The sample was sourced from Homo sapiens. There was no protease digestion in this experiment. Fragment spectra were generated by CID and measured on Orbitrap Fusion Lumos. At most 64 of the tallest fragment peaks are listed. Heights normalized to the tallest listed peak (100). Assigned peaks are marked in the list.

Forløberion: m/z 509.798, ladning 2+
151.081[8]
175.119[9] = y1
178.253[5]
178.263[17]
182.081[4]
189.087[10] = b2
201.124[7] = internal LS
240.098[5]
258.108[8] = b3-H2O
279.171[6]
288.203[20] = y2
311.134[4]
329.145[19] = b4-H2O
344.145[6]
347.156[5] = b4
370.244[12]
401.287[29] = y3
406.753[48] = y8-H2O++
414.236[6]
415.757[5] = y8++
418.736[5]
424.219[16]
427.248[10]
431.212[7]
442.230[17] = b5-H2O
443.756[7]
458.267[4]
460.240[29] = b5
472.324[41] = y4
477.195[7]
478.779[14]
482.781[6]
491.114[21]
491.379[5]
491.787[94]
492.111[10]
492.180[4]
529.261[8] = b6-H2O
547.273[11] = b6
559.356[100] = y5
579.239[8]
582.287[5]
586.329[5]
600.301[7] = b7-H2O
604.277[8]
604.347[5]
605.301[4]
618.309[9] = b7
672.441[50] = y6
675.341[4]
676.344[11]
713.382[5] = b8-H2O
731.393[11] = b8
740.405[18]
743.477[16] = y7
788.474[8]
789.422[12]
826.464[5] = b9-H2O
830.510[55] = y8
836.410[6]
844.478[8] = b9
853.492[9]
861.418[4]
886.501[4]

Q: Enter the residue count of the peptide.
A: 10 residues in total.

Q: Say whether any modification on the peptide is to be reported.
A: Modifications to report: none.

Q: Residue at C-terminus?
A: Arginine, written R.

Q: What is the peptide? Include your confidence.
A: STSALSAILR (prob. 0.99)

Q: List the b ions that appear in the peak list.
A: b2, b4, b5, b6, b7, b8 and b9.

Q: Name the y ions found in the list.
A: y1, y2, y3, y4, y5, y6, y7 and y8.

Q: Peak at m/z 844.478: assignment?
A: m/z 844.478: b9, the first 9 residues (STSALSAIL), charge 1+.